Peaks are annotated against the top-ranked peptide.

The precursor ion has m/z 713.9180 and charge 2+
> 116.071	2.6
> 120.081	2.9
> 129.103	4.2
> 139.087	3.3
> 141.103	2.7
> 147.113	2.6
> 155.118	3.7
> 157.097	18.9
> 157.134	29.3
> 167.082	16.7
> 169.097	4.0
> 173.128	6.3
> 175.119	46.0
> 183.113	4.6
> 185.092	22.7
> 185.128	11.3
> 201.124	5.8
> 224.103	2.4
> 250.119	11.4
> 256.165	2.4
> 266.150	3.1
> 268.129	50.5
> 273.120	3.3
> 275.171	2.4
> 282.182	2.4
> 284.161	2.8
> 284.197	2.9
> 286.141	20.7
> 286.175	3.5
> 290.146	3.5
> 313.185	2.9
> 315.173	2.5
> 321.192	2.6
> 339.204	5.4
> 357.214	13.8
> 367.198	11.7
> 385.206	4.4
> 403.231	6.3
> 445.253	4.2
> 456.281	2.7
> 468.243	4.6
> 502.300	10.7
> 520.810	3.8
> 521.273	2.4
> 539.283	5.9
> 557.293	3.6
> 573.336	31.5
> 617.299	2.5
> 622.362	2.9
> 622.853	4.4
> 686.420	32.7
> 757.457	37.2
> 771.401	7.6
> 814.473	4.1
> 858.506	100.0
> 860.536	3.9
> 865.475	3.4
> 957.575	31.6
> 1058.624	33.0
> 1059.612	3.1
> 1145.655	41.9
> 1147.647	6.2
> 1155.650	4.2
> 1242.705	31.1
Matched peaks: 175.12 -> y1 | 290.15 -> y2 | 403.23 -> y3 | 502.30 -> y4 | 573.34 -> y5 | 686.42 -> y6 | 757.46 -> y7 | 858.51 -> y8 | 957.58 -> y9 | 1058.62 -> y10 | 1145.66 -> y11 | 1242.71 -> y12 | 185.13 -> b2 | 282.18 -> b3 | 273.12 -> y2-NH3 | 520.81 -> y10-H2O++ | 157.13 -> a2 | 157.10 -> internal-PS-CO | 167.08 -> internal-PS-H2O | 173.13 -> internal-TV-CO | 183.11 -> internal-TV-H2O | 185.09 -> internal-PS | 201.12 -> internal-TV | 256.17 -> internal-AIA | 268.13 -> internal-PST-H2O | 284.20 -> internal-IAV | 286.14 -> internal-PST | 286.18 -> internal-TAI | 357.21 -> internal-TAIA | 385.21 -> internal-PSTV | 557.29 -> internal-PSTVTA
Assignment: ALPSTVTAIAVLDR
Match confidence: almost certain, 99%
Runners-up: -
Modifications: none
Monoisotopic mass: 1425.8191 Da
Precursor mass error: +1.6 ppm
Order not shown by the fragments: A1-L2

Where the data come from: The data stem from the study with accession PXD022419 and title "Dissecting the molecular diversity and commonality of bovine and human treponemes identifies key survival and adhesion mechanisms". Sample details: material: cell pellet. Digested with trypsin. Spectra from Q Exactive.